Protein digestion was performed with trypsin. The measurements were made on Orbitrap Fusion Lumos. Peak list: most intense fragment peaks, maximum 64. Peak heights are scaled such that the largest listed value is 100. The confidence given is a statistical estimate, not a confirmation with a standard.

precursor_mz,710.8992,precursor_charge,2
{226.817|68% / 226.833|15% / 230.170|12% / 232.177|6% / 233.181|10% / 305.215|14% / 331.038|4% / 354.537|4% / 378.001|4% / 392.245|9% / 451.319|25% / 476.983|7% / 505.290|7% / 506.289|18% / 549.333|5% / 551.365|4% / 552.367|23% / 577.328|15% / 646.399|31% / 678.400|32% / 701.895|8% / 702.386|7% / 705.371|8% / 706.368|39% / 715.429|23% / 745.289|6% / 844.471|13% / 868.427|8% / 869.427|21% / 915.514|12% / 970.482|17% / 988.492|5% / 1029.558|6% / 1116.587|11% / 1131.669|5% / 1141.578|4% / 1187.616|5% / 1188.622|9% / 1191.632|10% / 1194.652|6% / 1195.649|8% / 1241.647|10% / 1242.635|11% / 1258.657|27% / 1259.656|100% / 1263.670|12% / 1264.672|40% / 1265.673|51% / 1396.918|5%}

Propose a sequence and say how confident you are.
(tmtpro)-SNAEYTK(tmtpro) (0.99)

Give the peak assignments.
cleaved tag: 305.215
b1: 392.245
y1: 451.319
b2: 506.289
a3: 549.333
y2: 552.367
b3: 577.328
precursor-18(2+): 701.895
precursor-17(2+): 702.386
b4: 706.368
y3: 715.429
y4: 844.471
b5: 869.427
y5: 915.514
b6: 970.482
y6: 1029.558

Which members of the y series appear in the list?
y1, y2, y3, y4, y5 and y6.

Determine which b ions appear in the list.
b1, b2, b3, b4, b5 and b6.

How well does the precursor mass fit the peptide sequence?
With a calculated m/z of 710.9000, the error comes to -1.2 ppm.

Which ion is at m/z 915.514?
At m/z 915.514 the ion is y5, which denotes the last 5 residues (AEYTK), charge 1+.